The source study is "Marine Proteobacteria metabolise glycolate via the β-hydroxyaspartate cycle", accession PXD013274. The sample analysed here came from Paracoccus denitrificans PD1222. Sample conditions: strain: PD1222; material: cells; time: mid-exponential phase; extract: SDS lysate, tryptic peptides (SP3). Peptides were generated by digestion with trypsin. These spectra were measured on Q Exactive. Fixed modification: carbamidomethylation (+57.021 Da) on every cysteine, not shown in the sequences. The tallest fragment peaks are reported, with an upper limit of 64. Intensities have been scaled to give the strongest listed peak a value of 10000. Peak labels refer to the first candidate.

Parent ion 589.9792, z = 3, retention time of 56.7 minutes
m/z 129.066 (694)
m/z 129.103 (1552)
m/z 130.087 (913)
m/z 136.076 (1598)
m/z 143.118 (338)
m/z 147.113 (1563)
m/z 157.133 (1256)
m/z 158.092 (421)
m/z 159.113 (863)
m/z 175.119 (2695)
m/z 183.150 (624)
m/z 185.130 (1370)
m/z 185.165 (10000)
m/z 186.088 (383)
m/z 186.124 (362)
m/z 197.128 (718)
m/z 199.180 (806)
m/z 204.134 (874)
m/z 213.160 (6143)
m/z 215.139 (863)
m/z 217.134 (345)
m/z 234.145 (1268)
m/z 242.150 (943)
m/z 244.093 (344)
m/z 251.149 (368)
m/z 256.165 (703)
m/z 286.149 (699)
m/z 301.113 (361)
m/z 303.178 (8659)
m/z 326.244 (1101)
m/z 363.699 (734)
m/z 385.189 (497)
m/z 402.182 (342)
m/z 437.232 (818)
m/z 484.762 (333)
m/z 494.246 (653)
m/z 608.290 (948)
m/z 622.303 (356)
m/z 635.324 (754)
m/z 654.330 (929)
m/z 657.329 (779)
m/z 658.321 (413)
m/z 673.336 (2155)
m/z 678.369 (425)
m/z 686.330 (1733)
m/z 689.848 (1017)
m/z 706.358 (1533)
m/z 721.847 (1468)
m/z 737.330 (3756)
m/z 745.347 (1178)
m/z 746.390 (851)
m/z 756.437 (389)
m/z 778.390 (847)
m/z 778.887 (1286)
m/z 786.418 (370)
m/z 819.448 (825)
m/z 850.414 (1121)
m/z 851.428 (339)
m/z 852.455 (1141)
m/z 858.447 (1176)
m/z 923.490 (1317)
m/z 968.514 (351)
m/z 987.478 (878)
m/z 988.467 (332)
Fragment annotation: 147.113 [y1], 234.145 [y2], 737.330 [y7], 850.414 [y8], 987.478 [y9], 494.246 [y9^2+], 622.303 [y13^2+], 686.330 [y15^2+], 721.847 [y16^2+], 778.390 [y17^2+], 213.160 [b2], 326.244 [b3], 129.103 [y1-18], 130.087 [y1-17], 673.336 [y7-64], 786.418 [y8-64], 654.330 [y15-64^2+], 689.848 [y16-64^2+], 746.390 [y17-64^2+], 185.165 [a2], 186.088 [internal GAG], 242.150 [internal IAG], 778.887 [y17^2+ iso1]
First choice: VIIAGAGGAAHLPGM(+15.99)MASK
How sure: 65%
Other candidates: VIIAGAGGAAHLPGMM(+15.99)ASK (30%)
Source protein: N5-carboxyaminoimidazole ribonucleotide mutase (purE, A1B450)
Species: Paracoccus denitrificans
Measured neutral mass: 1766.916 Da